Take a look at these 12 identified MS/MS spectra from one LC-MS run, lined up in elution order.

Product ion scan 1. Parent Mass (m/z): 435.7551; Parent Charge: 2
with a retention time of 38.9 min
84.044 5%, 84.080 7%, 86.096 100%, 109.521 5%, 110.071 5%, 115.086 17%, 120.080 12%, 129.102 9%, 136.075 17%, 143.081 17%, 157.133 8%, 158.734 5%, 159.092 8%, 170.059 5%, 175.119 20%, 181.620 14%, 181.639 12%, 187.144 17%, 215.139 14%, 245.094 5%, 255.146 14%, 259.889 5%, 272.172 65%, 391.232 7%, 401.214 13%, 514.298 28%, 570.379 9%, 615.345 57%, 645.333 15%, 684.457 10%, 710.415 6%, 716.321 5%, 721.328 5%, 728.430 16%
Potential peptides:
#1 AALTIEPR, 99%
Fragment ions:
m/z 84.04: Imm-E-H2O
m/z 86.10: Imm-L/I
m/z 115.09: a(2)+
m/z 143.08: b(2)+
m/z 175.12: y(1)+
m/z 187.14: int(LT-CO)
m/z 215.14: int(LT)
m/z 255.15: y(2)-NH3+
m/z 272.17: y(2)+
m/z 391.23: y(7)-H2O++
m/z 401.21: y(3)+
m/z 514.30: y(4)+
m/z 615.35: y(5)+
m/z 710.42: y(6)-H2O+
m/z 728.43: y(6)+

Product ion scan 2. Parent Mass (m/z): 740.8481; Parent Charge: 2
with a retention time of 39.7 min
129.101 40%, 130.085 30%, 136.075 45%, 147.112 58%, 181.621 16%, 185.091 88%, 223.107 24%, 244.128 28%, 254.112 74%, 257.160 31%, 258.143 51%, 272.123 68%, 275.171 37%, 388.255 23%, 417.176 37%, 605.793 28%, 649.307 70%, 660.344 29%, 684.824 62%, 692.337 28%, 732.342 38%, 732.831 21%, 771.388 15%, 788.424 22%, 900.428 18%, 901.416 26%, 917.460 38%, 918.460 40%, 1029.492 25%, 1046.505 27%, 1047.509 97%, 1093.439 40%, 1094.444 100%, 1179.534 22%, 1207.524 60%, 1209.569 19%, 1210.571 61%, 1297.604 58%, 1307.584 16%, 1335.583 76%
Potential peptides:
#1 (+42.01)-AASYEEERDIQK, 99%
Fragment ions:
m/z 129.10: y(1)-H2O+
m/z 130.09: y(1)-NH3+
m/z 136.08: Imm-Y
m/z 147.11: y(1)+
m/z 185.09: b(2)+
m/z 244.13: a(3)+
m/z 254.11: b(3)-H2O+
m/z 257.16: y(2)-H2O+
m/z 258.14: y(2)-NH3+
m/z 272.12: b(3)+
m/z 275.17: y(2)+
m/z 388.26: y(3)+
m/z 417.18: b(4)-H2O+
m/z 732.34: p-NH3++
m/z 771.39: y(6)-NH3+
m/z 788.42: y(6)+
m/z 900.43: y(7)-NH3+
m/z 917.46: y(7)+
m/z 918.46: y(7)+ isotope
m/z 1029.49: y(8)-NH3+
m/z 1046.51: y(8)+
m/z 1093.44: b(9)+
m/z 1209.57: y(9)+

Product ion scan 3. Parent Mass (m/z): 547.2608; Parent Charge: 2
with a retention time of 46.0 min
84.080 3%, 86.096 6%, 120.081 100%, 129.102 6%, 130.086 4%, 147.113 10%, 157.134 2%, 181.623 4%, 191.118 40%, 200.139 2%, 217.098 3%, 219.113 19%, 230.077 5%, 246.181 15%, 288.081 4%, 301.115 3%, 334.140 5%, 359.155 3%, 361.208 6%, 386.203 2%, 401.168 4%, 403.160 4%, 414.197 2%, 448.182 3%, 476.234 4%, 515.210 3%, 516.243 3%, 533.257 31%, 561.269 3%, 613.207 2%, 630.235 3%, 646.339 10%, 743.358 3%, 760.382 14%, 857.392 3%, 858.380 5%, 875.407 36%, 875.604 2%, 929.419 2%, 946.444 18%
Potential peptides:
#1 FADNLGDDVK, 99%
Fragment ions:
m/z 84.08: Imm-K-NH3
m/z 86.10: Imm-L/I
m/z 120.08: Imm-F
m/z 129.10: y(1)-H2O+
m/z 130.09: y(1)-NH3+
m/z 147.11: y(1)+
m/z 191.12: a(2)+
m/z 219.11: b(2)+
m/z 230.08: int(DN)
m/z 246.18: y(2)+
m/z 288.08: int(GDD)
m/z 301.12: int(ADN)
m/z 334.14: b(3)+
m/z 361.21: y(3)+
m/z 401.17: int(LGDD)
m/z 414.20: int(ADNL)
m/z 448.18: b(4)+
m/z 476.23: y(4)+
m/z 533.26: y(5)+
m/z 561.27: b(5)+
m/z 646.34: y(6)+
m/z 743.36: y(7)-NH3+
m/z 760.38: y(7)+
m/z 857.39: y(8)-H2O+
m/z 858.38: y(8)-NH3+
m/z 875.41: y(8)+
m/z 929.42: y(9)-NH3+
m/z 946.44: y(9)+

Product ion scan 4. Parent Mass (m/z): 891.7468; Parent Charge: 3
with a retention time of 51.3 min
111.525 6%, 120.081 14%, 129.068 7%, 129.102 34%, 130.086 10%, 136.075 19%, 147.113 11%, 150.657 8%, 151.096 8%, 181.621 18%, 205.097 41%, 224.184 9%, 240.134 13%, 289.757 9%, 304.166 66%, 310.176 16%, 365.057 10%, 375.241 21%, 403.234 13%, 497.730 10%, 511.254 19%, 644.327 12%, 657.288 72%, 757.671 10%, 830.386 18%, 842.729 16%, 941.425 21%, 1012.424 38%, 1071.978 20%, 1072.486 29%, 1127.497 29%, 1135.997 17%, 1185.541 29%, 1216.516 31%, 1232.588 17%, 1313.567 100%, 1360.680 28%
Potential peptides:
#1 FGVVQGEKEEEKPGFGGEEESNYK, 90%
Fragment ions:
m/z 120.08: Imm-F
m/z 129.10: y(1)-H2O+
m/z 130.09: y(1)-NH3+
m/z 136.08: Imm-Y
m/z 147.11: y(1)+
m/z 205.10: b(2)+
m/z 304.17: b(3)+
m/z 310.18: y(2)+
m/z 375.24: a(4)+
m/z 403.23: b(4)+
m/z 511.25: y(4)+
m/z 657.29: y(12)++
m/z 842.73: y(23)+++
m/z 1012.42: y(9)+
m/z 1071.98: y(19)++
m/z 1072.49: y(19)++ isotope
m/z 1127.50: y(20)-NH3++
m/z 1136.00: y(20)++
m/z 1185.54: y(21)++
m/z 1216.52: y(11)+
m/z 1232.59: b(11)+
m/z 1313.57: y(12)+
m/z 1360.68: b(12)+

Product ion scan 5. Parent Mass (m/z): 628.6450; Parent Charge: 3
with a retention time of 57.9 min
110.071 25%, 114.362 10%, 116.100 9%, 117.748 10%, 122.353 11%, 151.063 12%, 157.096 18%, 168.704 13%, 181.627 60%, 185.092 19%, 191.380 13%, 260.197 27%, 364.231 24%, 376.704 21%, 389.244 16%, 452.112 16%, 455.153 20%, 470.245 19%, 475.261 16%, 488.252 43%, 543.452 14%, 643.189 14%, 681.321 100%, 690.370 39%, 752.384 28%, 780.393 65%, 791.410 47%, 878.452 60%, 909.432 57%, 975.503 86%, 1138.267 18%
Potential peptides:
#1 ILHSDDVEPSTSDVELK, 99%
Fragment ions:
m/z 110.07: Imm-H
m/z 157.10: int(PS-CO)
m/z 185.09: int(PS)
m/z 260.20: y(2)+
m/z 364.23: b(3)+
m/z 389.24: y(3)+
m/z 455.15: int(HSDD)
m/z 488.25: y(9)++
m/z 681.32: b(6)+
m/z 690.37: y(6)+
m/z 780.39: b(7)+
m/z 791.41: y(7)+
m/z 878.45: y(8)+
m/z 909.43: b(8)+
m/z 975.50: y(9)+

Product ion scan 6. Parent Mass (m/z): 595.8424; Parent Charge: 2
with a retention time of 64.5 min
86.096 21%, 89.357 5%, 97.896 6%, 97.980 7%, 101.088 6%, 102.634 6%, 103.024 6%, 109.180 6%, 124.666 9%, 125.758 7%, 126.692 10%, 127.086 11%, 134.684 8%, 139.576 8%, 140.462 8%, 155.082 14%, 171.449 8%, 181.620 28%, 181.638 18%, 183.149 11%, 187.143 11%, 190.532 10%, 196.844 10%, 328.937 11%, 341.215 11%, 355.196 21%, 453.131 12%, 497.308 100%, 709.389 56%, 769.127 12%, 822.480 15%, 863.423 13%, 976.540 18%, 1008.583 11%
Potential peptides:
#1 ITGPLPDPPGVK, 90%
Fragment ions:
m/z 86.10: Imm-L/I
m/z 127.09: int(GP-CO)
m/z 155.08: int(GP)
m/z 187.14: a(2)+
m/z 355.20: y(7)++
m/z 497.31: y(5)+
m/z 709.39: y(7)+
m/z 822.48: y(8)+
m/z 976.54: y(10)+

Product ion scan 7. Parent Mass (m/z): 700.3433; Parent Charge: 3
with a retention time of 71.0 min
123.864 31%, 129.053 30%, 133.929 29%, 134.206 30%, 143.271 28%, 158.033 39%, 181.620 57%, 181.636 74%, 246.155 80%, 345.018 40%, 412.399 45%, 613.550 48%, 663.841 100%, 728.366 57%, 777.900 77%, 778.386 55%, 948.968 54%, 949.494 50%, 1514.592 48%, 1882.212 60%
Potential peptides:
#1 AMDNLVEPNRDEALAVDAR, 90%
Fragment ions:
m/z 246.16: y(2)+
m/z 663.84: y(12)++
m/z 728.37: y(13)++
m/z 777.90: y(14)++
m/z 948.97: y(17)++

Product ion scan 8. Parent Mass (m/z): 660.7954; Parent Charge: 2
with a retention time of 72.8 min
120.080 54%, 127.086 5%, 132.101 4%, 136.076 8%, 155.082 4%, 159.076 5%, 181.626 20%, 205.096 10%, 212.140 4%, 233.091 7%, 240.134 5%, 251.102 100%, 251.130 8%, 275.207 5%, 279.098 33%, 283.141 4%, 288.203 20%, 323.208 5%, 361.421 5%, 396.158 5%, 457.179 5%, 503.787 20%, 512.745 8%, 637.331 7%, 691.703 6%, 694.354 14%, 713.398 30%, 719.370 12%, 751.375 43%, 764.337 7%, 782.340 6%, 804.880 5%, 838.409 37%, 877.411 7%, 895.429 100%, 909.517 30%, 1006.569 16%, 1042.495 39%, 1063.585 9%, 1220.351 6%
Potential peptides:
#1 DYFGSGGYRGEI, 99%
Fragment ions:
m/z 120.08: Imm-F
m/z 132.10: y(1)+
m/z 136.08: Imm-Y
m/z 205.10: int(FG)
m/z 251.10: a(2)+
m/z 279.10: b(2)+
m/z 512.75: y(10)-H2O++
m/z 637.33: y(5)+
m/z 694.35: y(6)+
m/z 751.38: y(7)+
m/z 838.41: y(8)+
m/z 877.41: y(9)-H2O+
m/z 895.43: y(9)+
m/z 1042.50: y(10)+

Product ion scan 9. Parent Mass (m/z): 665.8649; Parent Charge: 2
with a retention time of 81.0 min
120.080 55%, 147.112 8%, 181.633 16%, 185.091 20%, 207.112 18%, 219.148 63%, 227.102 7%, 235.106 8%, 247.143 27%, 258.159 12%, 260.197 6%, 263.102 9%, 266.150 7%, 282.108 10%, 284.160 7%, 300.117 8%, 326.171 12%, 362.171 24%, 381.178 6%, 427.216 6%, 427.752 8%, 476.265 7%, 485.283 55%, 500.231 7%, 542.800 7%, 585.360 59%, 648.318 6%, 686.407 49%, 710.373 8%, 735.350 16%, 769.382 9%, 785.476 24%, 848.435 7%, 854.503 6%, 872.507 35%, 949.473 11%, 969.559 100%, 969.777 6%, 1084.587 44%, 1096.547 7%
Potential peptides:
#1 VFDPSVTPEVLK, 99%
Fragment ions:
m/z 120.08: Imm-F
m/z 147.11: y(1)+
m/z 185.09: int(PS)
m/z 219.15: a(2)+
m/z 227.10: int(PE)
m/z 235.11: int(FD-CO)
m/z 247.14: b(2)+
m/z 260.20: y(2)+
m/z 263.10: int(FD)
m/z 266.15: int(PSV-H2O)
m/z 282.11: int(DPS-H2O)
m/z 284.16: int(PSV)
m/z 300.12: int(DPS)
m/z 326.17: int(PEV)
m/z 362.17: b(3)+
m/z 427.22: int(VTPE)
m/z 427.75: y(8)-H2O++
m/z 485.28: y(9)++
m/z 542.80: y(10)++
m/z 585.36: y(5)+
m/z 686.41: y(6)+
m/z 785.48: y(7)+
m/z 854.50: y(8)-H2O+
m/z 872.51: y(8)+
m/z 969.56: y(9)+
m/z 1084.59: y(10)+

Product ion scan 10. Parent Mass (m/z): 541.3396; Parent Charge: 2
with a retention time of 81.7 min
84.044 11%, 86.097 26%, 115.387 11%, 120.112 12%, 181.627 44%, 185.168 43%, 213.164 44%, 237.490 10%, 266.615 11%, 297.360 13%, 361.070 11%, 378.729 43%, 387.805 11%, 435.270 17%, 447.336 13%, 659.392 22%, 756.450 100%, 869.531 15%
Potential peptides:
#1 LVLPNGSILR, 90%
Fragment ions:
m/z 86.10: Imm-L/I
m/z 185.17: a(2)+
m/z 213.16: b(2)+
m/z 378.73: y(7)++
m/z 435.27: y(8)++
m/z 659.39: y(6)+
m/z 756.45: y(7)+
m/z 869.53: y(8)+

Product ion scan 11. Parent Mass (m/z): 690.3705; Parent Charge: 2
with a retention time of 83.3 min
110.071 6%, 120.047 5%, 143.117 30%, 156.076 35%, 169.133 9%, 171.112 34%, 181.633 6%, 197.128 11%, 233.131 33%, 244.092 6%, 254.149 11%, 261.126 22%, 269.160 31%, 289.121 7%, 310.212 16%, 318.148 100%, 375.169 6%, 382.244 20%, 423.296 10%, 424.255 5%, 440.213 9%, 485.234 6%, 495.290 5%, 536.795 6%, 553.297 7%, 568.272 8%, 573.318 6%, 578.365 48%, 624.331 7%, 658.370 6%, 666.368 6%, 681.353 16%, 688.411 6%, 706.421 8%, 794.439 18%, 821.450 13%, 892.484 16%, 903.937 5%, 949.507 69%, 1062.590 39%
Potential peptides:
#1 GLM(+15.99)LGVEFVKDR, 90%
Fragment ions:
m/z 143.12: a(2)+
m/z 171.11: b(2)+
m/z 233.13: int(LM(+15.99)-CO)
m/z 254.15: b(3)-CH4SO+
m/z 261.13: int(LM(+15.99))
m/z 318.15: b(3)+
m/z 424.26: b(5)-CH4SO+
m/z 536.80: b(10)-H2O++
m/z 658.37: p-CH4SO++
m/z 892.48: y(7)+
m/z 949.51: y(8)+
m/z 1062.59: y(9)+

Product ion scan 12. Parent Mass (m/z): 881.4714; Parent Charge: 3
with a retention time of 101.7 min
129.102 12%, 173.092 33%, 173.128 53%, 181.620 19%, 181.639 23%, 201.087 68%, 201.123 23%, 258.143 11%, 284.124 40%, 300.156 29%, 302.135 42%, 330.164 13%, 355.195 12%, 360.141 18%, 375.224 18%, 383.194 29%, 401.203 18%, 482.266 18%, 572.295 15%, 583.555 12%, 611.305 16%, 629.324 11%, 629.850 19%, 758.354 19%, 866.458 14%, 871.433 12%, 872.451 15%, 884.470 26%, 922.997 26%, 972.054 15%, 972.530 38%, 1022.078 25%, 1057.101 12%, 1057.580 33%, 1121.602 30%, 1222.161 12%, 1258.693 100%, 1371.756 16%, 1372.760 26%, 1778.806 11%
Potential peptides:
#1 AETVEAVVTEEIIPKEEVTTVVEK, 90%
Fragment ions:
m/z 129.10: y(1)-H2O+
m/z 173.09: a(2)+
m/z 173.13: int(TV-CO)
m/z 201.09: b(2)+
m/z 201.12: int(TV)
m/z 258.14: y(2)-H2O+
m/z 284.12: b(3)-H2O+
m/z 300.16: int(VEA)
m/z 302.14: b(3)+
m/z 330.16: int(ETV)
m/z 355.20: int(PKE)
m/z 360.14: int(TEE)
m/z 375.22: y(3)+
m/z 383.19: b(4)-H2O+
m/z 401.20: b(4)+
m/z 629.85: y(11)++
m/z 1057.10: y(19)++
m/z 1121.60: y(20)++
m/z 1258.69: y(11)+
m/z 1371.76: y(12)+
m/z 1372.76: y(12)+ isotope

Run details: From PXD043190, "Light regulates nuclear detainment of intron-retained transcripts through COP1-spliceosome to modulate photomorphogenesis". The sample analysed here came from Arabidopsis thaliana. Immunoprecipitation of tagged DCS proteins, on-bead Lys-C/trypsin digestion, StageTip cleanup; Easy-nLC 1200 with a 35 cm C18 column, 75 min gradient; Orbitrap Eclipse DDA with HCD fragmentation and ion-trap MS2. Sample details: genotype: DCS1 overexpression (YFP tag); treatment: immunoprecipitation bait DCS1 (YFP tag). Digestion enzyme: trypsin. Fragmentation used: HCD.